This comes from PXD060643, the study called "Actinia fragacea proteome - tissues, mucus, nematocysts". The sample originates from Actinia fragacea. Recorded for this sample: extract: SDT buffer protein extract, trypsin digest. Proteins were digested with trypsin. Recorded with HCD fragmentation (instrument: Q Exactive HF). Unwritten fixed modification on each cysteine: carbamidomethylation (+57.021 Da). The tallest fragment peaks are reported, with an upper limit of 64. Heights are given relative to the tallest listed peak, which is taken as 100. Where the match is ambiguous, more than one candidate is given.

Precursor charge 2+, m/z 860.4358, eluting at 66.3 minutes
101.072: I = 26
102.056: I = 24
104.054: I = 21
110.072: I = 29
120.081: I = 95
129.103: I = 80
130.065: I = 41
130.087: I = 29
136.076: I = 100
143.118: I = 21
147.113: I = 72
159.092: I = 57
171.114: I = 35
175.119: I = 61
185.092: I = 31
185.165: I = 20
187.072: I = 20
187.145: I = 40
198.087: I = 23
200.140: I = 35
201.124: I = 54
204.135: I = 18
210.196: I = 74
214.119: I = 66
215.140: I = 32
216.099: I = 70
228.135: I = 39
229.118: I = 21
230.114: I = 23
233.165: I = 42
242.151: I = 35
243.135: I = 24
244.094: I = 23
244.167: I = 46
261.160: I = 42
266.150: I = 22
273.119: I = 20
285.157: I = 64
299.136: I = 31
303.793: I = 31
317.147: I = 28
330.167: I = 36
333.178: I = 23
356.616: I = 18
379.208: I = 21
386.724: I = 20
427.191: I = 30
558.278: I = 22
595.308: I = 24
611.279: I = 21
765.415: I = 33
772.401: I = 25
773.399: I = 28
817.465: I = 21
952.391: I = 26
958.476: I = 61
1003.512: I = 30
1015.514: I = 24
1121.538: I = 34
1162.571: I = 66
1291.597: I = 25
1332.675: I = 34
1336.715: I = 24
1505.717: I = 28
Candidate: TNTAGIFSYGLYVDAK
Match probability: 0.99
Not ruled out: nothing close
Modifications: none
Calculated mass: 1718.8516 Da
Error: +3.2 ppm
From protein: Uncharacterized protein LOC116290940 isoform X2 (LOC116290940, A0A6P8HMQ2)
Observed mass: 1718.857 Da
Assignments:
147.113 y1
333.178 y3
595.308 y5
765.415 y7
1015.514 y9
1162.571 y10
1332.675 y12
216.099 b2
317.147 b3
558.278 b6
129.103 y1-H2O
130.087 y1-NH3
200.140 y2-H2O
201.124 y2-NH3
198.087 b2-H2O
299.136 b3-H2O
427.191 b5-H2O
230.114 internal-TAG
242.151 internal-AGI
120.081 Imm-F
136.076 Imm-Y